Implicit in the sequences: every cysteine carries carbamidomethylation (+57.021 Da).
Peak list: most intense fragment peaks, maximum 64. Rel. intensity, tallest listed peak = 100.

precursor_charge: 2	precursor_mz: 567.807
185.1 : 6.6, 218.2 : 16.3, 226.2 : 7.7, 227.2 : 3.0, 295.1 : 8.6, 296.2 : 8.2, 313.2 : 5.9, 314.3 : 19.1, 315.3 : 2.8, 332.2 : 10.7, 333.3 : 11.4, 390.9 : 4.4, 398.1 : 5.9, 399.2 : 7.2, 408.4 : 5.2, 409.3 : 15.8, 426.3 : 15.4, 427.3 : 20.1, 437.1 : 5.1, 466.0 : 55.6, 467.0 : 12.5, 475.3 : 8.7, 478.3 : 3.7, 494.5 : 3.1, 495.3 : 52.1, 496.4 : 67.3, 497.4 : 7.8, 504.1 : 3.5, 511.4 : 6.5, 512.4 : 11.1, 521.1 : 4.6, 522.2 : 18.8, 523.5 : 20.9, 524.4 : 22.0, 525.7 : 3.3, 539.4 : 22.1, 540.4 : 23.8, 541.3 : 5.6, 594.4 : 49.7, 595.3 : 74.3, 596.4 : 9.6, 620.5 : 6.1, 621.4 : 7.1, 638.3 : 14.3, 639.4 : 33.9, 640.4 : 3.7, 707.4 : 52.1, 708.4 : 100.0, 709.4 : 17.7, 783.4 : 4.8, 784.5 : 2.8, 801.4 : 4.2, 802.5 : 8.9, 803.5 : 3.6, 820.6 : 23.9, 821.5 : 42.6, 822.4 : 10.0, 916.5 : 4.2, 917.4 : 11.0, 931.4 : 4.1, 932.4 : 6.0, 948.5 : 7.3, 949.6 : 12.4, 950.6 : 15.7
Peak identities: 185.1: b2 | 218.2: y2 | 295.1: b3-H2O | 313.2: b3 | 333.3: y3 | 408.4: b4-H2O | 409.3: b4-NH3 | 426.3: b4 | 475.3: y8^2 | 478.3: y4-H2O | 496.4: y4 | 497.4: y4 iso1 | 511.4: a5 | 539.4: b5 | 595.3: y5 | 596.4: y5 iso1 | 620.5: b6-H2O | 621.4: b6-NH3 | 638.3: b6 | 708.4: y6 | 709.4: y6 iso1 | 783.4: b7-H2O | 801.4: b7 | 821.5: y7 | 822.4: y7 iso1 | 916.5: b8 | 949.6: y8
Hits:
* SPQLLVYDAK as its M+1 isotope, leaning
* SPQ(deam)LLVYDAK, doubtful
Protein's organism: Mus musculus

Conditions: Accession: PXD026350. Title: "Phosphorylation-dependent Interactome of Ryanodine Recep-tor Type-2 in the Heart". The sample was prepared from Mus musculus. The study maps proteins that bind the cardiac ryanodine receptor RyR2 in mouse ventricles and asks how phosphorylation at serine 2814 changes these interactions. Wild-type ventricular lysates were pulled down with anti-RyR2 antibody, IgG isotype control or beads only. Parallel anti-RyR2 pull-downs were done from wild-type, S2814A (non-phosphorylatable) and S2814D (phosphomimetic) knock-in mice. The sample: material: heart ventricle lysate; treatment: anti-RyR2 antibody. Proteins were digested with trypsin. Setup: LTQ Orbitrap Discovery, CID. MS2 resolution: low (0.5 m/z tolerance).